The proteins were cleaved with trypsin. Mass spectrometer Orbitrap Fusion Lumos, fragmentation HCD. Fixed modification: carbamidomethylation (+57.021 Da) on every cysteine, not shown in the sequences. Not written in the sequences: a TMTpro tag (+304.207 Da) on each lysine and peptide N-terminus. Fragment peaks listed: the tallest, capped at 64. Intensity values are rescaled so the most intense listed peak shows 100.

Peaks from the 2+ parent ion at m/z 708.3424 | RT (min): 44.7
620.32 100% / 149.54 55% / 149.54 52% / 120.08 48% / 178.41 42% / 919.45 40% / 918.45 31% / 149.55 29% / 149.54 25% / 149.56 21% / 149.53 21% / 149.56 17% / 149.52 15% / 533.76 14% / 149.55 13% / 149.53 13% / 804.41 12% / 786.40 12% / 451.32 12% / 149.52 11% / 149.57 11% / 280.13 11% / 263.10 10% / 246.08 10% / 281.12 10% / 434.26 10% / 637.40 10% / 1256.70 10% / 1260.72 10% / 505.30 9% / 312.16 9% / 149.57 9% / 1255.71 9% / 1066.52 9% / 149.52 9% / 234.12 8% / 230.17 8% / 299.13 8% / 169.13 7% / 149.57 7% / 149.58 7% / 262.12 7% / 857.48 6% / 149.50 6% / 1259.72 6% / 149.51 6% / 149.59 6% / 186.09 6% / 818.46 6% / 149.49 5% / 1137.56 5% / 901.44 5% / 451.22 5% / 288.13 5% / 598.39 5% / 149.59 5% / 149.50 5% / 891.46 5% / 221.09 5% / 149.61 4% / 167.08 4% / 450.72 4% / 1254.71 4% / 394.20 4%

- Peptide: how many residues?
  The peptide is 10 residues long.

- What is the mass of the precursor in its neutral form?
  In daltons, 1414.670, from (m/z − 1.00728) × 2.

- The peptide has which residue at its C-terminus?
  Phenylalanine [F].

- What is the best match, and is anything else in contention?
  EADPSNFANF
Est. probability: 0.99

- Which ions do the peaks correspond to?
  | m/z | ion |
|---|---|
| 120.08 | immonium F |
| 262.12 | y2-H2O |
| 263.10 | y2-NH3 |
| 280.13 | y2 |
| 281.12 | internal PSN-H2O |
| 299.13 | internal PSN |
| 434.26 | b1 |
| 505.30 | b2 |
| 620.32 | b3 |
| 786.40 | b5-H2O |
| 804.41 | b5 |
| 918.45 | b6 |

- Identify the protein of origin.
  Epidermal growth factor receptor substrate 15 (EPS15, P42566), residues 837 to 846.

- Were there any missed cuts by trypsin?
  Zero.

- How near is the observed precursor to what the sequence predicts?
  A theoretical m/z of 708.3418 puts the error at +0.9 ppm.